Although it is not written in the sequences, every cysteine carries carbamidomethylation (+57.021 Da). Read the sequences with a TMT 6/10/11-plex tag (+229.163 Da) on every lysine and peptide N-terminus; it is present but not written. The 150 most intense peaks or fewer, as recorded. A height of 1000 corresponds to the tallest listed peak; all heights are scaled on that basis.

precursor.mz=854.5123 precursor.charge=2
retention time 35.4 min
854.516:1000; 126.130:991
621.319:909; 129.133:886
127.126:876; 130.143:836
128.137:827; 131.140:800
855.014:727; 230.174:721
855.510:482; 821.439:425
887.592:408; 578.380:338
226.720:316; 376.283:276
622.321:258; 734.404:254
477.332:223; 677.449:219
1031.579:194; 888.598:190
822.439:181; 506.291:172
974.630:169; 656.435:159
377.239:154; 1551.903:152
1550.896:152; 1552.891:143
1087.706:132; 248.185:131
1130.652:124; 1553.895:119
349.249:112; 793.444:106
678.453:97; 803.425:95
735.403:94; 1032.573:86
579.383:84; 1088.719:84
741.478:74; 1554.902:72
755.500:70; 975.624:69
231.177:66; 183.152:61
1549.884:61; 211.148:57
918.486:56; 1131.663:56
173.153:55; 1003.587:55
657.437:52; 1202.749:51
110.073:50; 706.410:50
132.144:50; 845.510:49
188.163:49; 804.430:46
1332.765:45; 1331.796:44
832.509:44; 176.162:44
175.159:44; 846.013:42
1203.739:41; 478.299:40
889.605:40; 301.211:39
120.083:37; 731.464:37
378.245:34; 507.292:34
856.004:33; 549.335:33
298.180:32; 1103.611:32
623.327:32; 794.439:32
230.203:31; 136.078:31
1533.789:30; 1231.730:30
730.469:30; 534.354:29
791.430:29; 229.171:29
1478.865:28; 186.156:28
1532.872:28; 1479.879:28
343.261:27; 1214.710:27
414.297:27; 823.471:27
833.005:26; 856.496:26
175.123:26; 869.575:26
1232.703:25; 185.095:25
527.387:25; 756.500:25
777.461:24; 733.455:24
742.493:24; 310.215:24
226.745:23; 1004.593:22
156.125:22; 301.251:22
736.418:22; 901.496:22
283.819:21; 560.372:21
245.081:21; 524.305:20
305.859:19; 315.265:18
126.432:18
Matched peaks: y1 +K at 376.283; y2 +T at 477.332; y3 +T at 578.380; y4 +V at 677.449; y6 +PI at 887.592; y7 +S at 974.630; y8 +L at 1087.706; y9 +D at 1202.749; y10 +E at 1331.796; b1 +F at 377.239; b2 +E at 506.291; b3 +D at 621.319; b4 +L at 734.404; b5 +S at 821.439; b6 +P at 918.486; b7 +I at 1031.579; b8 +V at 1130.652; b10 +TT at 1332.765; y3-H2O at 560.372; y6-H2O at 869.575; b5-H2O at 803.425; a1 at 349.249; a2 at 478.299; a4 at 706.410; a5 at 793.444; a7 at 1003.587; precursor-H2O 2+ at 845.510; precursor 2+ at 854.516; internal-PI-CO at 183.152; internal-SP at 185.095; internal-PI at 211.148; internal-ED at 245.081; internal-LSP at 298.180; internal-PIV at 310.215; imm. F at 120.083; whole tag at 230.174; reporter at 126.130; reporter at 127.126; reporter at 128.137; reporter at 129.133; reporter at 130.143; reporter at 131.140; reporter isotope at 132.144; whole tag isotope at 231.177; b1 isotope at 378.245; b2 isotope at 507.292; y3 isotope at 579.383; b3 isotope at 622.321; b3 2nd isotope at 623.327; y4 isotope at 678.453; b4 isotope at 735.403; b4 2nd isotope at 736.418; a5 isotope at 794.439; b5-H2O isotope at 804.430; b5 isotope at 822.439; precursor-H2O 2+ isotope at 846.013; precursor 2+ isotope at 855.014; precursor 2+ 2nd isotope at 855.510; precursor 2+ 3rd isotope at 856.004; y6 isotope at 888.598; y6 2nd isotope at 889.605; y7 isotope at 975.624; a7 isotope at 1004.593; b7 isotope at 1032.573; y8 isotope at 1088.719; b8 isotope at 1131.663; y9 isotope at 1203.739
Assignment: FEDLSPIVTTK (confidence 0.99)
Modified residues: only the fixed ones
Formula: C73[13C]8H132N14[15N]2O23
Calculated monoisotopic mass: 1706.9860 Da
Share of listed intensity explained: 84%
Backbone bonds with an ion: 10 of 10
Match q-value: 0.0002
Precursor neutral mass: 1707.010 Da
Stretches of unproven order: none

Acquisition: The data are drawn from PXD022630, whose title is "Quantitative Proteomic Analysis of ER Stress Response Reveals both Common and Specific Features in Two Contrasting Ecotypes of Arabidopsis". Origin (species): Arabidopsis thaliana. Conditions of this sample: material: whole seedlings. Proteolysis was carried out with trypsin. Acquisition details: instrument Q Exactive, fragmentation HCD.